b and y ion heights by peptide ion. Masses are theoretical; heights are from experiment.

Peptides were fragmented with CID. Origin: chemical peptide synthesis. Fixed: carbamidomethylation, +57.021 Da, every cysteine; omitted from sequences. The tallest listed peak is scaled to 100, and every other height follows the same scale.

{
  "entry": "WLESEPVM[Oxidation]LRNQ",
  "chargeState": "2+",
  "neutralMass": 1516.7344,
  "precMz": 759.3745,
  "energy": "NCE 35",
  "peakList": [[261.119, 2, "y2"], [300.171, 6, "b2"], [417.220, 11, "y3"], [429.213, 11, "b3"], [437.234, 4, "y7 2+"], [501.755, 1, "y8 2+"], [516.245, 5, "b4"], [530.305, 11, "y4"], [545.271, 1, "y9 2+"], [609.793, 7, "y10 2+"], [629.318, 2, "b10 2+"], [645.288, 24, "b5"], [666.335, 3, "y11 2+"], [677.340, 11, "y5"], [686.340, 5, "b11 2+"], [742.341, 4, "b6"], [776.408, 1, "y6"], [841.409, 4, "b7"], [873.461, 100, "y7"], [988.444, 5, "b8"], [1002.504, 10, "y8"], [1089.536, 23, "y9"], [1101.529, 5, "b9"], [1218.578, 19, "y10"], [1257.630, 5, "b10"], [1331.662, 1, "y11"], [1371.673, 2, "b11"]]
}

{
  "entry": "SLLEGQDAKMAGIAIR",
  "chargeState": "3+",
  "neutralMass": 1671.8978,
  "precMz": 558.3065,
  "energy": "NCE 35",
  "peakList": [[175.119, 1, "y1"], [180.124, 1, "y3 2+"], [201.123, 8, "b2"], [236.666, 1, "y4 2+"], [265.176, 1, "y5 2+"], [288.203, 3, "y2"], [300.695, 1, "y6 2+"], [314.207, 4, "b3"], [359.240, 7, "y3"], [366.215, 1, "y7 2+"], [430.263, 1, "y8 2+"], [443.250, 4, "b4"], [465.781, 3, "y9 2+"], [472.324, 6, "y4"], [500.271, 2, "b5"], [523.295, 4, "y10 2+"], [529.346, 27, "y5"], [537.268, 4, "b10 2+"], [572.787, 12, "b11 2+"], [587.324, 2, "y11 2+"], [600.383, 3, "y6"], [601.298, 5, "b12 2+"], [615.835, 23, "y12 2+"], [628.330, 1, "b6"], [657.840, 7, "b13 2+"], [680.356, 36, "y13 2+"], [693.358, 5, "b14 2+"], [731.423, 3, "y7"], [736.898, 100, "y14 2+"], [743.357, 2, "b7"], [749.900, 2, "b15 2+"], [793.440, 1, "y15 2+"], [814.394, 1, "b8"], [859.518, 1, "y8"], [930.555, 1, "y9"], [942.489, 2, "b9"], [1073.530, 1, "b10"], [1144.567, 1, "b11"], [1201.588, 1, "b12"]]
}

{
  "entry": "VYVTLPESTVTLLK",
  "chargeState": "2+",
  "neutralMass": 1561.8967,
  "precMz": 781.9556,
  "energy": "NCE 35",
  "peakList": [[260.197, 1, "y2"], [263.139, 3, "b2"], [362.207, 3, "b3"], [373.281, 1, "y3"], [463.255, 3, "b4"], [474.329, 1, "y4"], [494.290, 1, "y9 2+"], [550.832, 1, "y10 2+"], [573.397, 1, "y5"], [576.339, 25, "b5"], [601.356, 1, "y11 2+"], [650.890, 4, "y12 2+"], [673.392, 1, "b6"], [674.445, 1, "y6"], [732.421, 1, "y13 2+"], [761.477, 1, "y7"], [802.435, 1, "b7"], [889.467, 1, "b8"], [890.519, 1, "y8"], [987.572, 100, "y9"], [990.514, 1, "b9"], [1089.583, 1, "b10"], [1100.656, 7, "y10"], [1190.630, 1, "b11"], [1201.704, 13, "y11"], [1300.772, 4, "y12"], [1303.714, 1, "b12"], [1416.798, 1, "b13"]]
}

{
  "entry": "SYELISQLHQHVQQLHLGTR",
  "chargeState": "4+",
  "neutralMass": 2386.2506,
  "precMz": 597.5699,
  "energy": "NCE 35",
  "peakList": [[175.119, 1, "y1"], [232.810, 1, "y6 3+"], [251.103, 13, "b2"], [276.167, 1, "y2"], [292.169, 1, "y5 2+"], [318.182, 1, "y8 3+"], [333.188, 2, "y3"], [348.711, 1, "y6 2+"], [351.205, 1, "y9 3+"], [380.145, 12, "b3"], [396.891, 1, "y10 3+"], [412.741, 1, "y7 2+"], [439.578, 1, "y11 3+"], [446.226, 3, "b11 3+"], [446.272, 3, "y4"], [476.770, 2, "y8 2+"], [485.264, 8, "y12 3+"], [493.229, 12, "b4"], [522.959, 14, "y13 3+"], [526.304, 5, "y9 2+"], [536.277, 1, "b9 2+"], [565.645, 9, "y14 3+"], [583.331, 5, "y5"], [602.316, 1, "b15 3+"], [606.313, 2, "b5"], [632.350, 100, "y16 3+"], [648.003, 2, "b16 3+"], [658.863, 4, "y11 2+"], [668.836, 2, "b11 2+"], [685.697, 1, "b17 3+"], [693.345, 2, "b6"], [696.415, 2, "y6"], [704.704, 1, "b18 3+"], [718.370, 2, "b12 2+"], [727.392, 8, "y12 2+"], [738.387, 1, "b19 3+"], [767.413, 2, "y19 3+"], [782.399, 1, "b13 2+"], [783.934, 7, "y13 2+"], [821.404, 1, "b7"], [824.474, 2, "y7"], [846.429, 1, "b14 2+"], [847.964, 1, "y14 2+"], [891.480, 5, "y15 2+"], [902.971, 1, "b15 2+"], [934.488, 1, "b8"], [948.022, 1, "y16 2+"], [952.532, 1, "y8"], [1004.564, 1, "y17 2+"], [1028.042, 1, "b17 2+"], [1051.601, 1, "y9"], [1056.553, 1, "b18 2+"], [1069.085, 1, "y18 2+"], [1071.547, 1, "b9"], [1188.660, 1, "y10"], [1199.605, 1, "b10"], [1336.664, 1, "b11"]]
}

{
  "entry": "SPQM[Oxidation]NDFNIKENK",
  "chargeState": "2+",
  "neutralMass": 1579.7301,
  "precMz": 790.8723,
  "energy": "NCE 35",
  "peakList": [[261.156, 21, "y2"], [313.151, 8, "b3"], [373.214, 26, "y6 2+"], [390.198, 25, "y3"], [446.748, 15, "y7 2+"], [460.186, 14, "b4"], [504.261, 3, "y8 2+"], [518.293, 66, "y4"], [561.283, 14, "y9 2+"], [574.229, 15, "b5"], [596.277, 4, "b10 2+"], [631.377, 34, "y5"], [634.801, 28, "y10 2+"], [689.256, 92, "b6"], [698.830, 57, "y11 2+"], [717.820, 58, "b12 2+"], [745.420, 45, "y6"], [747.356, 100, "y12 2+"], [836.324, 7, "b7"], [892.489, 90, "y7"], [950.367, 13, "b8"], [1007.516, 24, "y8"], [1063.451, 31, "b9"], [1121.559, 25, "y9"], [1191.546, 19, "b10"], [1268.594, 26, "y10"], [1320.589, 16, "b11"], [1396.653, 5, "y11"], [1434.632, 6, "b12"]]
}

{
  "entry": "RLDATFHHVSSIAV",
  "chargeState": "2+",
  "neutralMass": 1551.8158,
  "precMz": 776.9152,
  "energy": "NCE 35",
  "peakList": [[270.192, 2, "b2"], [302.207, 2, "y3"], [385.219, 12, "b3"], [389.239, 1, "y4"], [421.219, 1, "b7 2+"], [425.233, 2, "y8 2+"], [456.257, 1, "b4"], [476.271, 4, "y5"], [489.749, 18, "b8 2+"], [539.283, 26, "b9 2+"], [549.291, 2, "y10 2+"], [557.304, 2, "b5"], [575.340, 5, "y6"], [582.799, 18, "b10 2+"], [626.315, 19, "b11 2+"], [642.323, 12, "y12 2+"], [682.857, 29, "b12 2+"], [704.373, 22, "b6"], [712.399, 22, "y7"], [718.376, 100, "b13 2+"], [841.432, 25, "b7"], [849.458, 7, "y8"], [978.490, 11, "b8"], [1077.559, 10, "b9"], [1097.574, 1, "y10"], [1164.591, 2, "b10"], [1168.611, 8, "y11"], [1251.623, 1, "b11"], [1283.638, 1, "y12"], [1364.707, 1, "b12"], [1396.722, 1, "y13"]]
}

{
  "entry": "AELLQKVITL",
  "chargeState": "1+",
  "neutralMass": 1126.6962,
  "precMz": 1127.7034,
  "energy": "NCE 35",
  "peakList": [[346.234, 1, "y3"], [427.255, 6, "b4"], [555.314, 13, "b5"], [573.397, 6, "y5"], [683.409, 18, "b6"], [701.456, 4, "y6"], [782.477, 90, "b7"], [814.540, 2, "y7"], [895.561, 100, "b8"], [927.624, 6, "y8"], [996.609, 73, "b9"]]
}

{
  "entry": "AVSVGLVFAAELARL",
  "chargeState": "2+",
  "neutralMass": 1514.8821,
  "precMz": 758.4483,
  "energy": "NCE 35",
  "peakList": [[258.145, 1, "b3"], [288.203, 5, "y2"], [357.213, 2, "b4"], [359.240, 3, "y3"], [414.235, 1, "b5"], [472.324, 5, "y4"], [495.293, 1, "y9 2+"], [527.319, 2, "b6"], [580.345, 1, "y11 2+"], [601.367, 7, "y5"], [626.387, 14, "b7"], [672.404, 6, "y6"], [673.396, 3, "y13 2+"], [692.901, 100, "b14 2+"], [743.441, 5, "y7"], [773.456, 1, "b8"], [844.493, 2, "b9"], [890.509, 9, "y8"], [915.530, 7, "b10"], [989.578, 4, "y9"], [1044.572, 5, "b11"], [1102.662, 1, "y10"], [1157.656, 4, "b12"], [1159.683, 3, "y11"], [1228.694, 8, "b13"], [1258.752, 1, "y12"], [1345.784, 1, "y13"], [1384.795, 1, "b14"]]
}

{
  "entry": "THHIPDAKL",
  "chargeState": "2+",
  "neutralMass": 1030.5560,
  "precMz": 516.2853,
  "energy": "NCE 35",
  "peakList": [[239.114, 63, "b2"], [245.132, 1, "b4 2+"], [260.197, 6, "y2"], [272.160, 1, "y5 2+"], [331.234, 74, "y3"], [351.172, 1, "b6 2+"], [376.173, 23, "b3"], [386.690, 2, "b7 2+"], [397.232, 8, "y7 2+"], [446.261, 2, "y4"], [450.738, 63, "b8 2+"], [465.761, 10, "y8 2+"], [489.257, 89, "b4"], [543.314, 49, "y5"], [586.310, 1, "b5"], [656.398, 25, "y6"], [701.337, 72, "b6"], [772.374, 23, "b7"], [793.457, 100, "y7"], [900.469, 2, "b8"], [930.516, 1, "y8"]]
}

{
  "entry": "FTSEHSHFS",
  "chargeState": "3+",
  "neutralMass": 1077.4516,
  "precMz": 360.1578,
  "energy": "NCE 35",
  "peakList": [[106.050, 6, "y1"], [239.108, 1, "y4 2+"], [249.123, 13, "b2"], [253.118, 12, "y2"], [301.632, 4, "b5 2+"], [307.638, 19, "y5 2+"], [336.155, 4, "b3"], [345.148, 12, "b6 2+"], [372.159, 3, "y6 2+"], [390.177, 1, "y3"], [413.678, 28, "b7 2+"], [415.675, 94, "y7 2+"], [465.198, 4, "b4"], [466.199, 100, "y8 2+"], [477.209, 7, "y4"], [487.212, 74, "b8 2+"], [602.257, 1, "b5"], [614.268, 2, "y5"], [689.289, 1, "b6"], [743.311, 1, "y6"], [826.348, 1, "b7"]]
}